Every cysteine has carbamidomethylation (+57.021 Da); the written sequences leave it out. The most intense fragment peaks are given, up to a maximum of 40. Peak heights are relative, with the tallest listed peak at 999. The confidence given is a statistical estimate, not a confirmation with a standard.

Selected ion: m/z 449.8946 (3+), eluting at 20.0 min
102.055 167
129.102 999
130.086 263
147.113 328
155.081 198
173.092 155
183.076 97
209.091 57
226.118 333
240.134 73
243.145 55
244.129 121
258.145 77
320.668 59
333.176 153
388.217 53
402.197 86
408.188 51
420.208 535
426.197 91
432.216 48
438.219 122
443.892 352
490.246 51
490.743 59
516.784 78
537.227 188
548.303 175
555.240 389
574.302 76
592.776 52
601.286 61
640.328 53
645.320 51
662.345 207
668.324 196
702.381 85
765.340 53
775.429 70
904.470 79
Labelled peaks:
ion	m/z
y1	147.113
y3	333.176
y4	420.208
y5	548.303
y6	662.345
y7	775.429
y7 2+	388.217
y8	904.470
y9 2+	516.784
y10 2+	574.302
b11 2+	601.286
y1-H2O	129.102
y1-NH3	130.086
y2-H2O	258.145
y4-H2O	402.197
y6-NH3	645.320
b2-H2O	183.076
b4-H2O	426.197
b5-H2O	555.240
b6-H2O	668.324
b11-NH3 2+	592.776
a1	102.055
a2	173.092
p-H2O 3+	443.892
int(NK)	243.145
int(DK)	244.129
Best match: EADKEINKSGEK
Confidence: 99%
Modifications: none
Precursor mass error: -4.3 ppm
Explained intensity: 78%
Protein: Protein PBDC1 (PBDC1, Q9BVG4)

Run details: Sample source (organism): Homo sapiens. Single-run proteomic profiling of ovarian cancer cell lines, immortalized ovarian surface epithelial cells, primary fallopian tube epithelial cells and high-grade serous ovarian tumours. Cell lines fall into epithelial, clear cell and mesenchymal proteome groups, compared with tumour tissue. Sample conditions: material: cell line; strain: PEO4. Proteolysis was carried out with trypsin. The experiment used HCD for fragmentation.